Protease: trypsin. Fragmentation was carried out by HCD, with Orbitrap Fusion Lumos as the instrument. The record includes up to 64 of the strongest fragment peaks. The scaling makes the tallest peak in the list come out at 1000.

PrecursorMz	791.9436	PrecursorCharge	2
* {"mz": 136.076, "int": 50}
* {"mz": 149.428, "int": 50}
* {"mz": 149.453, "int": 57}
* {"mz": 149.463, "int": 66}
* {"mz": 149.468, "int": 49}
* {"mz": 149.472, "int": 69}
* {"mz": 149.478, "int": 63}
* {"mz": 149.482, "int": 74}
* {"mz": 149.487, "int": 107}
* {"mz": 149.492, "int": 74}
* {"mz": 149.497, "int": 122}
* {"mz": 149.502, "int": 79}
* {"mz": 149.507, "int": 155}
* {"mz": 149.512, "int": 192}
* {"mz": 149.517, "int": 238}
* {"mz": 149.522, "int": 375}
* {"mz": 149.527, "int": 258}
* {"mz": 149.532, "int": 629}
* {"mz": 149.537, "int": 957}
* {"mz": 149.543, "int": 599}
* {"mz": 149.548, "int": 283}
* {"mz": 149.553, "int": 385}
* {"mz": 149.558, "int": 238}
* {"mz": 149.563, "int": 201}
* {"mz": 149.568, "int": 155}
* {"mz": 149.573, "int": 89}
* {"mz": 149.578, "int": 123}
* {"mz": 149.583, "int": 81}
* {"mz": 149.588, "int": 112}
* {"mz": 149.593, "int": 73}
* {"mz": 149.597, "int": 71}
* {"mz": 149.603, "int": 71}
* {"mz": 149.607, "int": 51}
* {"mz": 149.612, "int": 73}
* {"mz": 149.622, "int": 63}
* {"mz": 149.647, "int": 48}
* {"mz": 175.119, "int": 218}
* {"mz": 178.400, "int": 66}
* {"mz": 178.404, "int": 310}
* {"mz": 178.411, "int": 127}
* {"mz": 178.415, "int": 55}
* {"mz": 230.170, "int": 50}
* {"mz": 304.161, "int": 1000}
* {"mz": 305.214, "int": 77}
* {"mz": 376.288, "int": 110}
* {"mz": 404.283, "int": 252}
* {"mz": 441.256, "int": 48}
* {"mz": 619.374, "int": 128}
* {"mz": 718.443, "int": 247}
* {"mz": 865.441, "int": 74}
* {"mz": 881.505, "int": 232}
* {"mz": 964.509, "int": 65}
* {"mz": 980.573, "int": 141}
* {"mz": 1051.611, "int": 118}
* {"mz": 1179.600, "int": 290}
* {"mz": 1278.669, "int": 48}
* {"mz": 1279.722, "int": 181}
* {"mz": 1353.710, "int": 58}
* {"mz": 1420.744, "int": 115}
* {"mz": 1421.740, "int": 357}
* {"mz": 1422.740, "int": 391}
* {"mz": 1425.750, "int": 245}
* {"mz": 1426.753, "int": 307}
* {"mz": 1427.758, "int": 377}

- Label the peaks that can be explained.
  136.076: immonium Y
175.119: y1
304.161: y2
305.214: tag ion
376.288: a1
404.283: b1
619.374: b3
718.443: b4
865.441: y7
881.505: b5
964.509: y8
980.573: b6
1051.611: b7
1179.600: y10
1279.722: b9

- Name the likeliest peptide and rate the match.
  [TMTpro]-VSQVYVAIDER, probability 0.99

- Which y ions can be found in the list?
  y1, y2, y7, y8 and y10.

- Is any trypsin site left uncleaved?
  It has none.

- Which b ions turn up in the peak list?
  b1, b3, b4, b5, b6, b7 and b9.

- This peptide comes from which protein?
  1-phosphatidylinositol 3-phosphate 5-kinase (PIKFYVE, Q9Y2I7), residues 1420 to 1430.